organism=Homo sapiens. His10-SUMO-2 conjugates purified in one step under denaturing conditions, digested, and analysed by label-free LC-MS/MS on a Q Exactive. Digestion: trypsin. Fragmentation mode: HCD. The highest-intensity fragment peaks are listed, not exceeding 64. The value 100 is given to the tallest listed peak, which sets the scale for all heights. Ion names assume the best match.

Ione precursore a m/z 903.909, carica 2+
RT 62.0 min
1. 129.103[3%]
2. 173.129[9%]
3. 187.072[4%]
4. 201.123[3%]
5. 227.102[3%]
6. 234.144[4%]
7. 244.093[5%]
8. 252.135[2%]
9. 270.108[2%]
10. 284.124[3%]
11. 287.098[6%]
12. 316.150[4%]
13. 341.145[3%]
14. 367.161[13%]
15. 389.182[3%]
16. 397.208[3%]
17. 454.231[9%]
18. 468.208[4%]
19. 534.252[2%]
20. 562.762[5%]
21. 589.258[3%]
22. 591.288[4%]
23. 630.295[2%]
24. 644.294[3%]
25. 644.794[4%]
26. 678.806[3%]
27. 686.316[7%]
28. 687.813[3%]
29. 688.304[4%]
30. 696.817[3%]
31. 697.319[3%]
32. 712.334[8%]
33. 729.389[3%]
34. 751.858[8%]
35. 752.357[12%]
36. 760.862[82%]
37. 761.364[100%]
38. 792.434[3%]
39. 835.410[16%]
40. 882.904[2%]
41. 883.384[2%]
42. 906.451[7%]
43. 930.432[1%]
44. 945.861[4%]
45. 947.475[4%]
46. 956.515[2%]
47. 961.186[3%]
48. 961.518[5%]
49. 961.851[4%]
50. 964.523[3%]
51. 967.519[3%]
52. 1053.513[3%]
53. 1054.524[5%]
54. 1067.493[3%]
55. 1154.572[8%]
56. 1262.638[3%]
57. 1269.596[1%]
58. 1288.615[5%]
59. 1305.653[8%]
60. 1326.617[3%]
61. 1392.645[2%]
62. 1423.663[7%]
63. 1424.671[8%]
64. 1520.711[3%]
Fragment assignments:
| m/z | ion |
|---|---|
| 129.103 | y(1)-H2O+ |
| 187.072 | GE internal |
| 227.102 | EP internal |
| 234.144 | y(2)+ |
| 252.135 | PPG internal |
| 270.108 | PGD internal |
| 284.124 | GEP internal |
| 287.098 | b(3)+ |
| 367.161 | PPGD internal |
| 397.208 | y(3)+ |
| 454.231 | y(4)+ |
| 468.208 | PPGDT internal |
| 589.258 | PGDTFA internal |
| 591.288 | y(5)+ |
| 712.334 | y(13)++ |
| 751.858 | y(14)-H2O++ |
| 752.357 | y(14)-NH3++ |
| 760.862 | y(14)++ |
| 761.364 | y(14)++ isotope |
| 835.410 | y(7)+ |
| 906.451 | y(8)+ |
| 1053.513 | y(9)+ |
| 1154.572 | y(10)+ |
| 1269.596 | y(11)+ |
| 1326.617 | y(12)+ |
| 1423.663 | y(13)+ |
| 1424.671 | y(13)+ isotope |
| 1520.711 | y(14)+ |
Peptide call: (carb)-GGEPPGDTFAPFHGYSK 0.99
Mods: carbamylation on the N-terminus; Explained intensity: 72%; Protein: Ras/Rap GTPase-activating protein SynGAP (SYNGAP1, Q96PV0); Order not shown by the fragments: G1-E3, P11-F12, S16-K17